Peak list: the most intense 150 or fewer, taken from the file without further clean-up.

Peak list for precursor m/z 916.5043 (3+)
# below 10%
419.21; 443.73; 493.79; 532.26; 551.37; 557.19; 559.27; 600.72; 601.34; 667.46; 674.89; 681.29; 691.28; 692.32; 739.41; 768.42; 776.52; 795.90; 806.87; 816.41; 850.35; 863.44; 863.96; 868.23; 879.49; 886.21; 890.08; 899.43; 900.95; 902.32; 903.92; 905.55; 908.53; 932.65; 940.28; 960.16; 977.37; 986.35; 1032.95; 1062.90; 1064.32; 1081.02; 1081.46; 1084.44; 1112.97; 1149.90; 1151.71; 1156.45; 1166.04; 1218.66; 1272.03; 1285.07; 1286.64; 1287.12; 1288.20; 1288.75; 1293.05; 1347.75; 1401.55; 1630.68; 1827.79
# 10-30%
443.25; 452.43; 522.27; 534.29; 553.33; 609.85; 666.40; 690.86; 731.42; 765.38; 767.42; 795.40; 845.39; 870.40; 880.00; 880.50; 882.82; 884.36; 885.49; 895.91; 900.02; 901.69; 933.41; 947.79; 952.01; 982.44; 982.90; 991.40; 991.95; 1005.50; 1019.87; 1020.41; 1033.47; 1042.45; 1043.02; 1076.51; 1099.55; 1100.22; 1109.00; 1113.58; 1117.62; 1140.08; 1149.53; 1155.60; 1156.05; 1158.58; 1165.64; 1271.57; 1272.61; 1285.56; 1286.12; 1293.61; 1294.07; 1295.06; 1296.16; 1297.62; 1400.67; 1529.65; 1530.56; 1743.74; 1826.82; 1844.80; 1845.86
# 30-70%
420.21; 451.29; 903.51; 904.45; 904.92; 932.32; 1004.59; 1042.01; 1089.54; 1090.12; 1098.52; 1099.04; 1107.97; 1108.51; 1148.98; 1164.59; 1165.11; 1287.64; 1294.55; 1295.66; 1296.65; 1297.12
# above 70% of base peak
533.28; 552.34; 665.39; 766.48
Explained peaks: 451.29 [y1 +K[TMTpro]], 552.34 [y2 +T], 665.39 [y3 +I], 766.48 [y4 +T], 903.51 [y5 +H], 1004.59 [y6 +T], 1117.62 [y7 +L], 559.27 [y7 2+], 1218.66 [y8 +T], 609.85 [y8 2+], 1347.75 [y9 +E], 674.89 [y9 2+], 795.40 [y11 2+ +LE], 908.53 [y13 2+ +PE], 952.01 [y14 2+ +S], 1108.51 [y17 2+ +PTN], 1165.11 [y18 2+ +I], 420.21 [b1 +[TMTpro]-D], 533.28 [b2 +I], 731.42 [b4 +PT], 845.39 [b5 +N], 932.32 [b6 +S], 1158.58 [b8 +PE], 1271.57 [b9 +L], 1400.67 [b10 +E], 1529.65 [b11 +E], 765.38 [b11 2+], 1630.68 [b12 +T], 816.41 [b12 2+], 991.40 [b15 2+ +LTH], 1042.01 [b16 2+ +T], 1099.04 [b17 2+ +I], 1148.98 [b18 2+ +T], 899.43 [y13-H2O 2+], 806.87 [b12-H2O 2+], 863.44 [b13-H2O 2+], 982.44 [b15-H2O 2+], 1032.95 [b16-H2O 2+], 1089.54 [b17-H2O 2+], 1140.08 [b18-H2O 2+], 553.33 [y2 isotope], 666.40 [y3 isotope], 767.42 [y4 isotope], 1005.50 [y6 isotope], 1401.55 [b10 isotope], 1530.56 [b11 isotope]
Putative IDs:
1. [TMTpro]-DIPTNSPELEETLTHTITK[TMTpro] 0.99
Calculated monoisotopic mass: 2746.4886 Da | Mass error: +0.9 ppm | Matched intensity: 45% | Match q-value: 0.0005 | From protein: Cystatin kininogen-type domain-containing protein (KNG1, G7MK69) | Protein positions: 270-288 | Species: Macaca mulatta | Neutral mass: 2746.491 Da

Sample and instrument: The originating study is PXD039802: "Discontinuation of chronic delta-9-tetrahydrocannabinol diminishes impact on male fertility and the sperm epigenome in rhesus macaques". Source organism: Macaca mulatta. Experimental condition: run type: fraction series; material: seminal fluid; mixed conditions: pre-THC, moderate THC, heavy THC and post-discontinuation samples plus pooled reference. Enzyme: trypsin. MS/MS acquired on Orbitrap Fusion. Low-resolution MS/MS; allow 0.5 m/z on fragment masses.